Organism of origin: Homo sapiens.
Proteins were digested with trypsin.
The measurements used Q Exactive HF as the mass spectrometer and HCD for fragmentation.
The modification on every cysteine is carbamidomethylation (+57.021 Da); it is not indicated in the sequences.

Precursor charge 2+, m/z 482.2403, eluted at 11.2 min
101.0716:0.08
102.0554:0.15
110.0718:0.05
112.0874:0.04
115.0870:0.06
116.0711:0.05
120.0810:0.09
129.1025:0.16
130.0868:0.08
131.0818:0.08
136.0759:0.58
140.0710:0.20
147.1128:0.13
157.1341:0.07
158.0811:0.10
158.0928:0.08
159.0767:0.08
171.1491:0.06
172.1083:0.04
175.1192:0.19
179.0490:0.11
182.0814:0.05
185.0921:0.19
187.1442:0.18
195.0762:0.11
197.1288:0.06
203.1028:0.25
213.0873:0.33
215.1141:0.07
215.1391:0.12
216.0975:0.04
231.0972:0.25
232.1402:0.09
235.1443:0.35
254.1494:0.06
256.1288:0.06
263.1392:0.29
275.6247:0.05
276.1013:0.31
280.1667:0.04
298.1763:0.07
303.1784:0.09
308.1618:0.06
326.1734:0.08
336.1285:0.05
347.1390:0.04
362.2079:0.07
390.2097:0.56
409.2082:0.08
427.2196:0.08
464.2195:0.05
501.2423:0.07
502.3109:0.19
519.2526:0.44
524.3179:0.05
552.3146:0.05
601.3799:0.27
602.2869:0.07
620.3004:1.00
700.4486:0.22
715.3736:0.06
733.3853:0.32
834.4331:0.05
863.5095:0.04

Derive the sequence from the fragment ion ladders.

Precursor neutral mass is 962.466 Da (m/z 482.2403, charge state 2+).

Stepping through the y ions from the C-terminus, beginning from water plus a proton (19.018):
y1 175.1192: +156.1014 = R
y2 232.1402: +57.0210 = G
y3 303.1784: +71.0382 = A
y4 390.2097: +87.0313 = S
y5 519.2526: +129.0429 = E
y6 620.3004: +101.0478 = T
y7 733.3853: +113.0849 = L/I
y8 834.4331: +101.0478 = T
Going from the last y ion to the whole peptide (MH+): 129.04 = E

Matched to ETITESAGR, 962.467 Da calc. These steps cannot tell L from I.

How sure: very strong, 99%
What each peak is:
175.1192,y1
232.1402,y2
303.1784,y3
390.2097,y4
519.2526,y5
620.3004,y6
733.3853,y7
834.4331,y8
231.0972,b2
158.0928,y1-NH3
215.1141,y2-NH3
501.2423,y5-H2O
602.2869,y6-H2O
715.3736,y7-H2O
409.2082,y8-NH3++
213.0873,b2-H2O
326.1734,b3-H2O
427.2196,b4-H2O
102.0554,a1
203.1028,a2
131.0818,internal SA-CO
159.0767,internal SA
187.1442,internal TI-CO
197.1288,internal TI-H2O
215.1391,internal TI
216.0975,internal SAG
112.0874,immonium R-NH3